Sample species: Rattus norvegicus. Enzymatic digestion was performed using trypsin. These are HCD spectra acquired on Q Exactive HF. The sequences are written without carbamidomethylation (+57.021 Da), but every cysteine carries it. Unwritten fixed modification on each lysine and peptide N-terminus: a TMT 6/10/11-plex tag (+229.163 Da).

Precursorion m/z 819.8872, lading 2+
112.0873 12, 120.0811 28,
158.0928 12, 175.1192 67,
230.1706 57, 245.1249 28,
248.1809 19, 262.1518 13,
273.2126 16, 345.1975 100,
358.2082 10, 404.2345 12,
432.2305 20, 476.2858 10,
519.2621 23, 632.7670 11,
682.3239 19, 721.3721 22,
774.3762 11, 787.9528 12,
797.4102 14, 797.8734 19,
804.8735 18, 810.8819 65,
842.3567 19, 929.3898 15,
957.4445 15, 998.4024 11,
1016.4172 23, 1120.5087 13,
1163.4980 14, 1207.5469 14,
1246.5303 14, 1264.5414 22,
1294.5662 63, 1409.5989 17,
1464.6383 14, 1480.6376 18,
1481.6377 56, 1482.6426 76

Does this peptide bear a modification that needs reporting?
No modification to report.

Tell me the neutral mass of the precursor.
1637.760 Da, obtained as 2 × (m/z − 1.00728).

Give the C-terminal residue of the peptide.
R, that is, arginine.

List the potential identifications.
DSSYCSSFTISR - 99%

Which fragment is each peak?
345.1975 is b1, 175.1192 is y1, 810.8819 is p-H2O²⁺, 1294.5662 is y11, 230.1706 is whole tag, 120.0811 is imm F, 245.1249 is y2-NH3, 519.2621 is b3, 1016.4172 is b7, 1264.5414 is b9, 432.2305 is b2, 682.3239 is b4, 842.3567 is b5, 929.3898 is b6, 957.4445 is y8, 1207.5469 is y10, 797.4102 is y7, 1163.4980 is b8, 1464.6383 is b11, 1246.5303 is b9-H2O, 262.1518 is y2, 1120.5087 is y9, 404.2345 is a2, 112.0873 is imm R-NH3, 158.0928 is y1-NH3, 998.4024 is b7-H2O, 476.2858 is y4, 358.2082 is y3-NH3